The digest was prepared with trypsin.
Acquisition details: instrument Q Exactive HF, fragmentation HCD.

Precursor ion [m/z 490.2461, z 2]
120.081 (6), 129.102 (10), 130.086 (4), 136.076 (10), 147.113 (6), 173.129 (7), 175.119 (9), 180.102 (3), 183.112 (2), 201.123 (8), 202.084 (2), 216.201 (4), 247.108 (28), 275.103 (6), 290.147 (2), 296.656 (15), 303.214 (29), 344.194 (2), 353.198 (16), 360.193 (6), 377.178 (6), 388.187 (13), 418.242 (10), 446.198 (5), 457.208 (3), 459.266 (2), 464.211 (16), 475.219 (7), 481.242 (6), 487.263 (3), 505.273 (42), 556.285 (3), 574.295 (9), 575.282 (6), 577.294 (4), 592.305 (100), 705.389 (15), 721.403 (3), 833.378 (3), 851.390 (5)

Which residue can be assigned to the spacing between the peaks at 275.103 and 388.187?
The difference is 113.084, which corresponds to leucine or isoleucine (L/I), residue mass 113.084.

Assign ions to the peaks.
129.10 is y1-H2O, 130.09 is y1-NH3, 136.08 is imm(Y), 147.11 is y1, 173.13 is LS-CO internal, 183.11 is LS-H2O internal, 201.12 is LS internal, 247.11 is a2, 275.10 is b2, 296.66 is y5++, 303.21 is y2, 344.19 is y6-H2O++, 353.20 is y6++, 360.19 is a3, 388.19 is b3, 418.24 is y3, 446.20 is SSDR internal, 457.21 is b4-H2O, 475.22 is b4, 481.24 is p-H2O++, 487.26 is y4-H2O, 505.27 is y4, 574.30 is y5-H2O, 575.28 is y5-NH3, 592.31 is y5, 705.39 is y6, 833.38 is b7

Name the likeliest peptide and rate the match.
[-17.0265]-QYLSSDRK
How sure: confident, 99%